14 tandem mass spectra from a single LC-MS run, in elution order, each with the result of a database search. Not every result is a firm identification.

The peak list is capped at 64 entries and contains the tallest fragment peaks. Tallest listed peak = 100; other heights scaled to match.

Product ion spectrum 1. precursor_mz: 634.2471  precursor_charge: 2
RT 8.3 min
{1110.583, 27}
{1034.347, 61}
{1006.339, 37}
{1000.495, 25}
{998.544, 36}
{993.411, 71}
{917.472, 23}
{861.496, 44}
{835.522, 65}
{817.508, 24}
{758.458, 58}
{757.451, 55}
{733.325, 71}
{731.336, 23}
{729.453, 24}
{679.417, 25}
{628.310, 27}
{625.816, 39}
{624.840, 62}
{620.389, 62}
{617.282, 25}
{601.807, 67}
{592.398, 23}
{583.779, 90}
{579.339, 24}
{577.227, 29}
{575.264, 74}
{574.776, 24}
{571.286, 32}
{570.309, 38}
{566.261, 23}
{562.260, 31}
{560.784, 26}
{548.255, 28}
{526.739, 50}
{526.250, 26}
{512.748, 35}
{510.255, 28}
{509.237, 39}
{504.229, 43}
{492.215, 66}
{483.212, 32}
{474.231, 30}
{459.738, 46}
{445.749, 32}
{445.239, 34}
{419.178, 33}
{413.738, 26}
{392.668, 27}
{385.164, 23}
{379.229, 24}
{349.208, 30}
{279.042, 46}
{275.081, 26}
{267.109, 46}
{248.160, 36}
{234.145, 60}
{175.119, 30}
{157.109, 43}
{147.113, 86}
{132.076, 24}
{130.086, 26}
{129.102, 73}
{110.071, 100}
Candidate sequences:
1) NC(cam)SETQYESK and a sodium ion in place of a proton (+21.982 Da), position not fixed by the fragments, 0.40
What each peak is: 147.113 y1 | 234.145 y2 | 385.164 y3 | 993.411 y8 | 577.227 y9^2+ | 275.081 b2 | 1034.347 b8 | 129.102 y1-H2O | 130.086 y1-NH3

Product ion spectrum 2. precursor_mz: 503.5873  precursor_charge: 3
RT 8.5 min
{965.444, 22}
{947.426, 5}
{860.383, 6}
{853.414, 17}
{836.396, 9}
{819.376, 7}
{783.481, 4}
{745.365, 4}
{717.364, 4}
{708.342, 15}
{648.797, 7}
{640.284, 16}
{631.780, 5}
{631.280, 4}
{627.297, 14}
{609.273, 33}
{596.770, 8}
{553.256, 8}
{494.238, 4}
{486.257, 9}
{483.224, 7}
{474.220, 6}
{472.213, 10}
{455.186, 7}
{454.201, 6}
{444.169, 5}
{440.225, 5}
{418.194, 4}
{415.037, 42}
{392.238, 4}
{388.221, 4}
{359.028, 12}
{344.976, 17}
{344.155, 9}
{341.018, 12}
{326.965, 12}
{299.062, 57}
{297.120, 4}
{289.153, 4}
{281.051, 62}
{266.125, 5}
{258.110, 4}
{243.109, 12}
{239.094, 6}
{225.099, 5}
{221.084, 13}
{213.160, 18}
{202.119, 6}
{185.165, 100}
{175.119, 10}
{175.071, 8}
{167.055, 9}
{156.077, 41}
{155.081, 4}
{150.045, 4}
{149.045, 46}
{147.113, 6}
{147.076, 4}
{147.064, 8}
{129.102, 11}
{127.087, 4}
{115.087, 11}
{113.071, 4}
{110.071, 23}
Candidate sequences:
1) VISSR(cit)EQVHQTSH, 0.90
Chemical formula: C62H101N21O23
Monoisotopic mass: 1507.7379 Da
Error: +1.4 ppm
Intensity explained: 47%
What each peak is: 156.077 y1 | 243.109 y2 | 344.155 y3 | 472.213 y4 | 609.273 y5 | 708.342 y6 | 836.396 y7 | 965.444 y8 | 483.224 y8^2+ | 648.797 y11^2+ | 213.160 b2 | 225.099 y2-H2O | 454.201 y4-H2O | 455.186 y4-NH3 | 819.376 y7-NH3 | 947.426 y8-H2O | 474.220 y8-H2O^2+ | 553.256 y9-NH3^2+ | 596.770 y10-NH3^2+ | 640.284 y11-NH3^2+ | 185.165 a2 | 147.076 internal SS-CO | 175.071 internal SS | 258.110 internal EQ | 266.125 internal HQ | 494.238 internal EQVH | 110.071 immonium H

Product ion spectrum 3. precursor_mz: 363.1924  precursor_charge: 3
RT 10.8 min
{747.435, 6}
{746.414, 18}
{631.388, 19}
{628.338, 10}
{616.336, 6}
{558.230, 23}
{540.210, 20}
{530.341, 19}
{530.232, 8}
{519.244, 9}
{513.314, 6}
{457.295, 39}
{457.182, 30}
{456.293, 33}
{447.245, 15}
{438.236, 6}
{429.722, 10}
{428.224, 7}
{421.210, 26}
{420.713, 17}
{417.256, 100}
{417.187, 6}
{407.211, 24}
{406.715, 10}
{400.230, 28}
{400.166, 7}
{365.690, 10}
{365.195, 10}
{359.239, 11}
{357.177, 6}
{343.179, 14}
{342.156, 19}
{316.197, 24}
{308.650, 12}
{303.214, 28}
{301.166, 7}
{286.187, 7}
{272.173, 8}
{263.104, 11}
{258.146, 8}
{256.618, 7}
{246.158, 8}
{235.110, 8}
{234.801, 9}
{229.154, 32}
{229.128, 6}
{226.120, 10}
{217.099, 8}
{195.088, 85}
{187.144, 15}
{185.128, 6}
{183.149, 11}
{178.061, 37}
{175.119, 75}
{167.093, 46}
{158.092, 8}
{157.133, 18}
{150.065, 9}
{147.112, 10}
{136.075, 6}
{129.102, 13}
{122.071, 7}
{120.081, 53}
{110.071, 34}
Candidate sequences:
1) GHFDTLNKR, 0.99
Chemical formula: C47H74N16O14
Monoisotopic mass: 1086.5570 Da
Error: -1.5 ppm
Intensity explained: 56%
Taxon: Bos taurus
What each peak is: 175.119 y1 | 303.214 y2 | 417.256 y3 | 530.341 y4 | 631.388 y5 | 316.197 y5^2+ | 746.414 y6 | 447.245 y7^2+ | 195.088 b2 | 342.156 b3 | 457.182 b4 | 558.230 b5 | 158.092 y1-NH3 | 286.187 y2-NH3 | 400.230 y3-NH3 | 513.314 y4-NH3 | 365.195 y6-NH3^2+ | 438.236 y7-H2O^2+ | 167.093 a2 | 530.232 a5 | 263.104 internal FD | 110.071 immonium H | 120.081 immonium F

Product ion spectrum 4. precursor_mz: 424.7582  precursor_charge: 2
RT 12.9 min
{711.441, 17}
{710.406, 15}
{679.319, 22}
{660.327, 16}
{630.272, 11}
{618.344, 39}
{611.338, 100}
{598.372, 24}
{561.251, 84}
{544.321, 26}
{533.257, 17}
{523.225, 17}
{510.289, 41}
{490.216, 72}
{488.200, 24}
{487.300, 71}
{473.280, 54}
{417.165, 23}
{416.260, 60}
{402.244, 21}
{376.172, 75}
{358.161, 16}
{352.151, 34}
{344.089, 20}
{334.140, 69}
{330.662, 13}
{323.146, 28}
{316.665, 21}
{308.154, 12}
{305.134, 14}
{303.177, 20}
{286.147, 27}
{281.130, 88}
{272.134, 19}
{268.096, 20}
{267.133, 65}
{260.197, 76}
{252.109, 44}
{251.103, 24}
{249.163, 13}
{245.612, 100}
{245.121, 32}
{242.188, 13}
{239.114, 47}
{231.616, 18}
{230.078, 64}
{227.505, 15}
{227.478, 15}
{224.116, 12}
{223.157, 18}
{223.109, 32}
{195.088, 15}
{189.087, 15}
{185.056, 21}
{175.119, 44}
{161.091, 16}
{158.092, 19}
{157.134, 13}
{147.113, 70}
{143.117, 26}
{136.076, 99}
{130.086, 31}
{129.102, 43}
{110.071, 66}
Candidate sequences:
1) HLIKAQ(-nh3)R, 0.25
What each peak is: 175.119 y1 | 286.147 y2 | 598.372 y5 | 711.441 y6 | 158.092 y1-NH3 | 223.157 a2 | 110.071 immonium H

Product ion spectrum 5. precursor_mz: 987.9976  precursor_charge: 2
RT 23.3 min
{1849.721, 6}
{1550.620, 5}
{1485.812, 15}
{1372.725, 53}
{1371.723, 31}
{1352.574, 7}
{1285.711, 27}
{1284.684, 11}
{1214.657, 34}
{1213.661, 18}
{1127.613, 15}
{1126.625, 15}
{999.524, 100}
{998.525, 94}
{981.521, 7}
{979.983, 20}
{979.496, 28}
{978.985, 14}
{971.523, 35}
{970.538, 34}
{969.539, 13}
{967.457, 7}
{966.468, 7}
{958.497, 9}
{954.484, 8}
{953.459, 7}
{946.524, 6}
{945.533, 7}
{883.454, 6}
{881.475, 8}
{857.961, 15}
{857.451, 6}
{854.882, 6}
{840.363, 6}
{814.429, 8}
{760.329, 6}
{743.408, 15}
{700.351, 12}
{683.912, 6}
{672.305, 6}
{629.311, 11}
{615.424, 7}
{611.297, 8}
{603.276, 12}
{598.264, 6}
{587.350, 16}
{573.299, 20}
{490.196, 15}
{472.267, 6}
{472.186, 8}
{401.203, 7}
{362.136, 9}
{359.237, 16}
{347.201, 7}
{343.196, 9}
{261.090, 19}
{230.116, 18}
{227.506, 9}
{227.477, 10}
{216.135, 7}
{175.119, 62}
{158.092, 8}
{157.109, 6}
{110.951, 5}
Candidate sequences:
1) METQLSASKPTGGLPETAR via the M+1 peak, 0.99
Chemical formula: C82H140N24O30S
Monoisotopic mass: 1972.9888 Da
Intensity explained: 56%
Taxon: Bos taurus
What each peak is: 175.119 y1 | 347.201 y3 | 573.299 y5 | 743.408 y7 | 998.525 y10 | 1126.625 y11 | 1213.661 y12 | 1284.684 y13 | 1371.723 y14 | 857.451 y17^2+ | 261.090 b2 | 362.136 b3 | 490.196 b4 | 603.276 b5 | 157.109 y1-H2O | 158.092 y1-NH3 | 883.454 y9-H2O | 472.186 b4-H2O | 672.305 b6-H2O | 978.985 p-NH3^2+ | 343.196 internal TQL | 999.524 y10 isotope | 1214.657 y12 isotope | 1372.725 y14 isotope

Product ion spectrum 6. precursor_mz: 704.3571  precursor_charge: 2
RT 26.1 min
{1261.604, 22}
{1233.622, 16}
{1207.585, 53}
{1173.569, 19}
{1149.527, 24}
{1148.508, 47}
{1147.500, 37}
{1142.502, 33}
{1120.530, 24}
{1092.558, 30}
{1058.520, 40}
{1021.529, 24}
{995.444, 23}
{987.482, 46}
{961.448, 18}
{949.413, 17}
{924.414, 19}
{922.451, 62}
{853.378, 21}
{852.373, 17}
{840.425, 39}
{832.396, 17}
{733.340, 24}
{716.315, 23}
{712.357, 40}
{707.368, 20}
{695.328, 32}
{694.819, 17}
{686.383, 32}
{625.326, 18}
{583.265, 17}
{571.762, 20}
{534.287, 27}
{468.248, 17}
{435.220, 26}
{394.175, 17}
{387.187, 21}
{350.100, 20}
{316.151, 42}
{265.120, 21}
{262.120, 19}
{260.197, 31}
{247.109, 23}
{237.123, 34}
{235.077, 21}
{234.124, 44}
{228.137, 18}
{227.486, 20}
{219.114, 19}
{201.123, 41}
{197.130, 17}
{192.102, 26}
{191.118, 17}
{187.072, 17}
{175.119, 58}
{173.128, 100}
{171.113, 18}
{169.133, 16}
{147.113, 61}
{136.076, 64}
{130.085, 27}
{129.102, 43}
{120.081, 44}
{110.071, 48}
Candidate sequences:
1) SLDAVSQPAQELK, carrying a sodium ion in place of a proton (+21.982 Da) at an undetermined site, 0.90
Taxon: Bos taurus
What each peak is: 147.113 y1 | 260.197 y2 | 707.368 y6 | 922.451 y8 | 1021.529 y9 | 1092.558 y10 | 1207.585 y11 | 201.123 b2 | 316.151 b3 | 387.187 b4 | 1148.508 b11 | 1261.604 b12 | 129.102 y1-H2O | 130.085 y1-NH3 | 468.248 b5-H2O | 173.128 a2 | 1120.530 a11

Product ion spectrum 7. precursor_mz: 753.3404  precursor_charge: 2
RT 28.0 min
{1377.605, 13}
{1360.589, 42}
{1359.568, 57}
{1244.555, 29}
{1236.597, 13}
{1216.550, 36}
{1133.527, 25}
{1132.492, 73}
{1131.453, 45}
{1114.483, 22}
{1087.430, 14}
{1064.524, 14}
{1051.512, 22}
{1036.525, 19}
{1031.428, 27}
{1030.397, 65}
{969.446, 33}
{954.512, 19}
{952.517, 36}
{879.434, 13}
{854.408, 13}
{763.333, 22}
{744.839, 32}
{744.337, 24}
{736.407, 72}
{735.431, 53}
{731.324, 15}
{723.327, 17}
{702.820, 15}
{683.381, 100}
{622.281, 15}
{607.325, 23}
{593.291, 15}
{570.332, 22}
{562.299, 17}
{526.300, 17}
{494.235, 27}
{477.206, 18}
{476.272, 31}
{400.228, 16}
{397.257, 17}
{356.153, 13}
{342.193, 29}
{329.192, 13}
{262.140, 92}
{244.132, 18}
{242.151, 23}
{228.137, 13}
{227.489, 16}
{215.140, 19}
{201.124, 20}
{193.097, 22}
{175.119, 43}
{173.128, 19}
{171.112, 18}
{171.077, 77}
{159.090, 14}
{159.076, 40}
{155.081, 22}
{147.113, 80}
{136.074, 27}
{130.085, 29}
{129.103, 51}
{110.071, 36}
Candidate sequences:
1) TGSQYDIQDTIDK, carrying a sodium ion in place of a proton (+21.982 Da) at an undetermined site, 0.90
Taxon: Bos taurus
What each peak is: 147.113 y1 | 262.140 y2 | 476.272 y4 | 854.408 y7 | 969.446 y8 | 1132.492 y9 | 702.820 y12^2+ | 159.076 b2 | 1030.397 b9 | 1131.453 b10 | 1244.555 b11 | 1359.568 b12 | 129.103 y1-H2O | 130.085 y1-NH3 | 244.132 y2-H2O | 723.327 y6-H2O | 1114.483 y9-H2O | 622.281 y10-NH3^2+ | 356.153 b4-H2O | 1216.550 a11 | 744.337 p-H2O^2+ | 744.839 p-NH3^2+ | 136.074 immonium Y

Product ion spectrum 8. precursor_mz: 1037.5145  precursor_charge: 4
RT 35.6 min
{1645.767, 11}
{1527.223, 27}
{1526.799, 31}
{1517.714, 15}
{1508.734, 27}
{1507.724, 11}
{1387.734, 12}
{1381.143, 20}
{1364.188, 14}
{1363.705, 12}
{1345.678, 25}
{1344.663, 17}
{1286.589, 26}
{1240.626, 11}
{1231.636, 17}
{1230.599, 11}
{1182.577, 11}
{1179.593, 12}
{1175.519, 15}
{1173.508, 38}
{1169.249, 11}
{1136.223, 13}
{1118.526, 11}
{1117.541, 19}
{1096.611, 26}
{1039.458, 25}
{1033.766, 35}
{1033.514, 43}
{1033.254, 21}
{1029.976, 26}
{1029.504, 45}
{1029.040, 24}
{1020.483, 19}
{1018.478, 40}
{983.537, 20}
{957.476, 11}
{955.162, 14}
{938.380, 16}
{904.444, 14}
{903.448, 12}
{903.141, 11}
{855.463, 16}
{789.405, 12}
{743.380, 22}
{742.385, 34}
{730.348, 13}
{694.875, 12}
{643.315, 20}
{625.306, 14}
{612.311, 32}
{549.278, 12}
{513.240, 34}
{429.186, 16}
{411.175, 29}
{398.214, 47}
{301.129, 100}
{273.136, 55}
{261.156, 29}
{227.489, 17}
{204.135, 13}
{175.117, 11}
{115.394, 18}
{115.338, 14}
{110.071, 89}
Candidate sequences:
1) HYQTLVIQLPGHPQHQTVTTTEITHLGTC(cam)QDVN(deam)HNK, 0.90
Chemical formula: C179H280N54O58S
Monoisotopic mass: 4146.0341 Da
Error: -1.3 ppm
Intensity explained: 51%
Taxon: Bos taurus
What each peak is: 261.156 y2 | 398.214 y3 | 513.240 y4 | 612.311 y5 | 1173.508 y10 | 1286.589 y11 | 301.129 b2 | 429.186 b3 | 643.315 b5 | 742.385 b6 | 855.463 b7 | 983.537 b8 | 1096.611 b9 | 1387.734 b12 | 1517.714 y27-NH3^2+ | 411.175 b3-H2O | 625.306 b5-H2O | 273.136 a2 | 1033.254 p-NH3^4+ | 110.071 immonium H | 1033.514 p-NH3^4+ isotope | 1033.766 p-NH3^4+ 2nd isotope

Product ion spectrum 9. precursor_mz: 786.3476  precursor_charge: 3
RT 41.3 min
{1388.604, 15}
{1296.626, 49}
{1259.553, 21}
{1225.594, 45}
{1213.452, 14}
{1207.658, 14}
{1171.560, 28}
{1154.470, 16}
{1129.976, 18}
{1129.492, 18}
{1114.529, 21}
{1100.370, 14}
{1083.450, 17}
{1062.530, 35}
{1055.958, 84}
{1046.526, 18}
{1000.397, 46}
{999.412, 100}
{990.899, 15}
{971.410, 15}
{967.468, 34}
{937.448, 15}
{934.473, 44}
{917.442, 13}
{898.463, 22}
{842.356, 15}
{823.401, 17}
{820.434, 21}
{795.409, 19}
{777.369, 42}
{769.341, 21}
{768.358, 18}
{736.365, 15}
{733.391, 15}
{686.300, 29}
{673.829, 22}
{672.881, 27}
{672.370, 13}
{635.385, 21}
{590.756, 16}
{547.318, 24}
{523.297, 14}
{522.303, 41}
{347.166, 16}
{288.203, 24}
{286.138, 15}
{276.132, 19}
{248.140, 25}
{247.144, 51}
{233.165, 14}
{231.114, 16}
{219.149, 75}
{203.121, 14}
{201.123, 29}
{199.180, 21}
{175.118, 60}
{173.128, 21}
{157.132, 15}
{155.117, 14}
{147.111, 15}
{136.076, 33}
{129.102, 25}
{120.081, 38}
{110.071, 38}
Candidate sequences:
1) VFIGQEC(cam)IGGC(cam)TDLVNMHER plus a sodium ion in place of a proton (+21.982 Da), site not determined, 0.40
What each peak is: 175.118 y1 | 686.300 y5 | 898.463 y7 | 1114.529 y9 | 1388.604 y12 | 999.412 y17^2+ | 1055.958 y18^2+ | 1129.492 y19^2+ | 247.144 b2 | 990.899 y17-NH3^2+ | 1083.450 b19-NH3^2+ | 219.149 a2 | 110.071 immonium H | 120.081 immonium F

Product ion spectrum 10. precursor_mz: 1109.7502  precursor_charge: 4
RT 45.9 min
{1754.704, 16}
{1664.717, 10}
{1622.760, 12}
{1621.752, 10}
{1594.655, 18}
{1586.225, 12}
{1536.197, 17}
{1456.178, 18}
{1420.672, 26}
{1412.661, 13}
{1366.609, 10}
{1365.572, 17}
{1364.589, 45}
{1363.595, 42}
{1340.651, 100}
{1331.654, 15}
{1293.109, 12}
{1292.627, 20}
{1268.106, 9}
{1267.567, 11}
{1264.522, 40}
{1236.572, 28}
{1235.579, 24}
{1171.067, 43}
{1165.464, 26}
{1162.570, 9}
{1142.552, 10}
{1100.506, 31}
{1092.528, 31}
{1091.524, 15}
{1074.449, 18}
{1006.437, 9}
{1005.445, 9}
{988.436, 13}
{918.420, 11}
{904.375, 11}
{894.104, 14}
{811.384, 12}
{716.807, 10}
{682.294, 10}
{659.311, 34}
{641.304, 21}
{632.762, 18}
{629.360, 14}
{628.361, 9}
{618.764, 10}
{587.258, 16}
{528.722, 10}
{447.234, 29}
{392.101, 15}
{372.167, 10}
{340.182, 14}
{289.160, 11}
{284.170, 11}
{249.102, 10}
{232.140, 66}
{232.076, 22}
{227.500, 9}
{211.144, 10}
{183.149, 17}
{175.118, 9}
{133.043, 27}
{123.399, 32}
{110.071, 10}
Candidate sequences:
1) AYHPQC(cam)FTC(cam)VVC(cam)AC(cam)PLEGTSFIVDQANRPHC(cam)VPDYHK via the M+2 peak, 0.90
Chemical formula: C192H285N55O57S5
Monoisotopic mass: 4432.9697 Da
Intensity explained: 59%
Taxon: Bos taurus
What each peak is: 284.170 y2 | 447.234 y3 | 659.311 y5 | 918.420 y7 | 1621.752 y13 | 811.384 y13^2+ | 1142.552 y19^2+ | 1171.067 y20^2+ | 1235.579 y21^2+ | 1340.651 y23^2+ | 894.104 y23^3+ | 1420.672 y24^2+ | 1456.178 y25^2+ | 1536.197 y26^2+ | 372.167 b3 | 904.375 b7 | 1165.464 b9 | 1264.522 b10 | 632.762 b10^2+ | 1363.595 b11 | 682.294 b11^2+ | 1594.655 b13 | 1754.704 b14 | 641.304 y5-H2O | 1162.570 y20-NH3^2+ | 1331.654 y23-H2O^2+ | 183.149 internal PL-CO | 211.144 internal PL | 232.076 internal C(cam)A | 110.071 immonium H | 133.043 immonium C(cam) | 1364.589 b11 isotope | 1622.760 y13 isotope

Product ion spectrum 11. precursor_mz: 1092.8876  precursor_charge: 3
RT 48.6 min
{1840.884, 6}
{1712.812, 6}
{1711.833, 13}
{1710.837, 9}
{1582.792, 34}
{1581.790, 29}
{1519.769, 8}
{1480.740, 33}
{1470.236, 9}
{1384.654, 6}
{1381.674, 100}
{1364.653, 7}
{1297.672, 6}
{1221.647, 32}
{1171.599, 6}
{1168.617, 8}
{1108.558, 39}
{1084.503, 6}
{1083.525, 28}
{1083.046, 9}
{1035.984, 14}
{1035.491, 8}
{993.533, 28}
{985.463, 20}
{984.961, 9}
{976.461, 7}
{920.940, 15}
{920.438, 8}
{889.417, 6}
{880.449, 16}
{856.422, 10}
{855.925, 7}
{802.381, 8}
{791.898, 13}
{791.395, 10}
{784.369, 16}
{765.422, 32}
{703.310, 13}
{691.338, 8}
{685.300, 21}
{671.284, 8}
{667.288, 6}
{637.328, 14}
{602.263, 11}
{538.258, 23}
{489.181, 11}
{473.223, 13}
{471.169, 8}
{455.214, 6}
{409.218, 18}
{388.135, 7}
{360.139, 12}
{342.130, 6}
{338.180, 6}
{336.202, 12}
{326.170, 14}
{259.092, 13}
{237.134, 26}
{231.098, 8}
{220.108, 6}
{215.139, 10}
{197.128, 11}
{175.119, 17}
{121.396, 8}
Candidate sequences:
1) SSEHQKVLQPDNLSEFESVVTERPQFSR via the M+3 peak, 0.55
What each peak is: 175.119 y1 | 409.218 y3 | 1581.790 y13 | 791.395 y13^2+ | 1710.837 y14 | 855.925 y14^2+ | 920.438 b16^2+ | 984.961 b17^2+ | 976.461 b17-NH3^2+ | 791.898 y13^2+ isotope | 856.422 y14^2+ isotope | 920.940 b16^2+ isotope | 985.463 b17^2+ isotope | 1582.792 y13 isotope | 1711.833 y14 isotope

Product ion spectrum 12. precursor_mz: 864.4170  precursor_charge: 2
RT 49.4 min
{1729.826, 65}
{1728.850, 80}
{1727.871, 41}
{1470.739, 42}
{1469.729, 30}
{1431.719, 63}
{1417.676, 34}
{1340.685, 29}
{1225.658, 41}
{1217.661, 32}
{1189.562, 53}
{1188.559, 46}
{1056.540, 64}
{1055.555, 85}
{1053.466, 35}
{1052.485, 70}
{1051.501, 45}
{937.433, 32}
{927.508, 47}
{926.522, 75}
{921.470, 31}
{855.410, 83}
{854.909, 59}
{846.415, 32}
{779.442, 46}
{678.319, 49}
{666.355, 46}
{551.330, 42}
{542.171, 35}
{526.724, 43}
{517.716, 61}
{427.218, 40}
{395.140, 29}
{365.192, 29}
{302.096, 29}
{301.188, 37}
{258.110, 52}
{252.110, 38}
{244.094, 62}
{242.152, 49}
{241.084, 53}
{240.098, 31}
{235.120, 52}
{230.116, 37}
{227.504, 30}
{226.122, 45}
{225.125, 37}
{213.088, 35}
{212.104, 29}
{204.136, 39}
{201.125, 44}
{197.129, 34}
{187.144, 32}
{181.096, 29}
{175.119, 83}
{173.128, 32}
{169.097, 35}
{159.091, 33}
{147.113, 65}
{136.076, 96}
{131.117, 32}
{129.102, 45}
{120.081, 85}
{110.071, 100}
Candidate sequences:
1) QEEDGLEFLDHLGPK via the M+1 peak, 0.98
Chemical formula: C76H115N19O27
Monoisotopic mass: 1725.8210 Da
Intensity explained: 34%
Taxon: Bos taurus
What each peak is: 147.113 y1 | 301.188 y3 | 551.330 y5 | 666.355 y6 | 779.442 y7 | 1055.555 y9 | 1225.658 y11 | 1340.685 y12 | 1469.729 y13 | 258.110 b2 | 129.102 y1-H2O | 240.098 b2-H2O | 241.084 b2-NH3 | 542.171 b5-NH3 | 230.116 a2 | 854.909 p-H2O^2+ | 855.410 p-NH3^2+ | 110.071 immonium H | 120.081 immonium F | 1470.739 y13 isotope

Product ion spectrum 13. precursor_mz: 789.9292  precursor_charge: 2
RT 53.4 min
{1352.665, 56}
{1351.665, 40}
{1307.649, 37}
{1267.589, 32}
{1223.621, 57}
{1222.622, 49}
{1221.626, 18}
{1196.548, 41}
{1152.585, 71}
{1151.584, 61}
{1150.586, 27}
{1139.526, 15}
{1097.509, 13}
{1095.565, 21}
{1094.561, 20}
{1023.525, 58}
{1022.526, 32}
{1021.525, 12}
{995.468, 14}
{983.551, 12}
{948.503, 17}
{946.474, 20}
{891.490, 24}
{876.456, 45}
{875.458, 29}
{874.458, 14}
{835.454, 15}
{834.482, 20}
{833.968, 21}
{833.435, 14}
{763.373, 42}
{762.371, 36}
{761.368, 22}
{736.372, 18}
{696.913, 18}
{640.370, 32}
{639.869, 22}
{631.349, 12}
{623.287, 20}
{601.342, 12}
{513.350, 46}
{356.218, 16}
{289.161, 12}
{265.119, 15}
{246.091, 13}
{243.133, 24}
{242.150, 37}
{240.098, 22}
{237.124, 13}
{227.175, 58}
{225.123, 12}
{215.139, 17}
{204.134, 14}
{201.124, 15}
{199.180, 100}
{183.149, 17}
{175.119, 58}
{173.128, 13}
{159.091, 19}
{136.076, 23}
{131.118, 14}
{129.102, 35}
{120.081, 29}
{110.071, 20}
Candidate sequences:
1) LLEAGAFIC(cam)QALNR via the M+3 peak, 0.95
Chemical formula: C69H114N20O20S
Monoisotopic mass: 1574.8239 Da
Intensity explained: 32%
Taxon: Bos taurus
What each peak is: 175.119 y1 | 289.161 y2 | 601.342 y5 | 761.368 y6 | 874.458 y7 | 1021.525 y8 | 227.175 b2 | 356.218 b3 | 199.180 a2 | 120.081 immonium F | 762.371 y6 isotope | 763.373 y6 2nd isotope | 875.458 y7 isotope | 876.456 y7 2nd isotope | 1022.526 y8 isotope | 1023.525 y8 2nd isotope

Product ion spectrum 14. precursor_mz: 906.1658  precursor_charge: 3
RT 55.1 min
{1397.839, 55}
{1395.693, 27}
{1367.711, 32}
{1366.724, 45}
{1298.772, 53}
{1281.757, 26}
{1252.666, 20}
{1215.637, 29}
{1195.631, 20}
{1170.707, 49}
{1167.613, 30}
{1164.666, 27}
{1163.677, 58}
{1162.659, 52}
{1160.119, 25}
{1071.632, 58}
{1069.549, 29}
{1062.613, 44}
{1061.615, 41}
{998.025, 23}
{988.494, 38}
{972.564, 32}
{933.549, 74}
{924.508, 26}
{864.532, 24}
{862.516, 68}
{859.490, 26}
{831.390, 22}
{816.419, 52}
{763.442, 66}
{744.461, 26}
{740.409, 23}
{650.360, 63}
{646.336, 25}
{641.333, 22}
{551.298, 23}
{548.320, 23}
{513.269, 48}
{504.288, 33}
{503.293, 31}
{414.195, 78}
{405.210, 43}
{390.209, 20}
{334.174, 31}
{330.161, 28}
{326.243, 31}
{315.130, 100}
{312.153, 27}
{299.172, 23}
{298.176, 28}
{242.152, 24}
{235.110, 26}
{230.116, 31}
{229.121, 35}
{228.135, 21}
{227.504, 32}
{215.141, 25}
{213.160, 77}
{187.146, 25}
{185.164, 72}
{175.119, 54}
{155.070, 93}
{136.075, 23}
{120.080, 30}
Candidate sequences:
1) LVLAGGPLGIMQAVLDHTIPYLHMR via the M+1 peak, 0.90
Chemical formula: C124H203N33O31S2
Monoisotopic mass: 2714.4764 Da
Intensity explained: 17%
Taxon: Bos taurus
What each peak is: 175.119 y1 | 816.419 y6 | 1167.613 y9 | 998.025 y17^2+ | 1160.119 y21^2+ | 1195.631 y22^2+ | 213.160 b2 | 326.243 b3 | 185.164 a2 | 136.075 immonium Y

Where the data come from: The sample under study is from Bos taurus. Recorded for this sample: strain: Holstein; material: rumen epithelium. Proteolytic enzyme: trypsin. Precursors were fragmented using HCD; instrument: Q Exactive HF.